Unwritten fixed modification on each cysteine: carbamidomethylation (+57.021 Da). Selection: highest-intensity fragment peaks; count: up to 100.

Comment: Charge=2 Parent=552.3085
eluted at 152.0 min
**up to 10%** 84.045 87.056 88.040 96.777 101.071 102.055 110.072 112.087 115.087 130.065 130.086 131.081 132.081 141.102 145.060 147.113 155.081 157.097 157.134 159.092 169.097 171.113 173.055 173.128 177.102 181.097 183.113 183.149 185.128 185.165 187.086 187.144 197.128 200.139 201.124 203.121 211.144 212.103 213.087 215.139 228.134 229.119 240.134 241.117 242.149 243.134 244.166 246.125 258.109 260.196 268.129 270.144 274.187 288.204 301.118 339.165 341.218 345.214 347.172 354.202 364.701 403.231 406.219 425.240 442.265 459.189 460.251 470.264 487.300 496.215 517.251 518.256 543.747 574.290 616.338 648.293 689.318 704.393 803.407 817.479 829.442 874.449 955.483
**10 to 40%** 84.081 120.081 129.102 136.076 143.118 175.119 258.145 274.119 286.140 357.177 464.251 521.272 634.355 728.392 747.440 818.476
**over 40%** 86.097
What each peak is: y1 +K = 147.11 | y4 +PGY = 464.25 | y5 +G = 521.27 | y6 +L = 634.36 | y7 +L = 747.44 | y8 +A = 818.48 | b2 +DG = 173.06 | b3 +L = 286.14 | b4 +A = 357.18 | b5 +L = 470.26 | y1-H2O = 129.10 | y1-NH3 = 130.09 | b3-H2O = 268.13 | b4-H2O = 339.17 | a1 = 88.04 | a2 = 145.06 | a3 = 258.15 | a5 = 442.27 | int. GL-CO = 143.12 | int. GP = 155.08 | int. LA-CO = 157.13 | int. GL = 171.11 | int. LA = 185.13 | int. GPG = 212.10 | int. GLA = 242.15 | K-NH3 immonium = 84.08 | L/I immonium = 86.10 | Y immonium = 136.08
Rank 1: DGLALLGPGYK
Confidence in the match: almost certain
PTMs: none | Molecular formula: C51H82N12O15 | Mass error: +0.2 ppm | Matched intensity: 54% | Backbone bonds with an ion: 7 of 10 | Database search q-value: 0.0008 | Measured neutral mass: 1102.602 Da | Residues whose order the peaks leave open: D1-G2, P8-Y10

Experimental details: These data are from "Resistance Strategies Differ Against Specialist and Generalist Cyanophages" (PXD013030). Sample details: organism: Synechococcus; treatment: cyanophage infection. Digest: trypsin. Measured on Q Exactive (HCD).